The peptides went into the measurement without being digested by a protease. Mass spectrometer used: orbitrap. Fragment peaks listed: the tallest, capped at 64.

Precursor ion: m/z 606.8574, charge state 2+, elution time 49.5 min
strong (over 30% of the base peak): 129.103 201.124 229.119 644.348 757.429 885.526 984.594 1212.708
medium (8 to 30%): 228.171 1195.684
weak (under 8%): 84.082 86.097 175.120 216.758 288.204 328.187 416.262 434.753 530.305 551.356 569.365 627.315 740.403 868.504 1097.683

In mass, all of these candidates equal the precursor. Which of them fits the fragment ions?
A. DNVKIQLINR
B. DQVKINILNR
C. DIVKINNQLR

C
Series b and y, matched ions: 2 for A, 2 for B and 12 for C.

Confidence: 99%
Fragment ions:
- imm. K-NH3, 84.08
- imm. L/I, 86.10
- y1, 175.12
- a2, 201.12
- internal-VK, 228.17
- b2, 229.12
- y2, 288.20
- b3, 328.19
- y3, 416.26
- y7-NH3++, 434.75
- y4, 530.31
- b5-H2O, 551.36
- b5, 569.37
- y5-NH3, 627.32
- y5, 644.35
- y6-NH3, 740.40
- y6, 757.43
- y7-NH3, 868.50
- y7, 885.53
- y8, 984.59
- y9, 1097.68
- precursor, 1212.71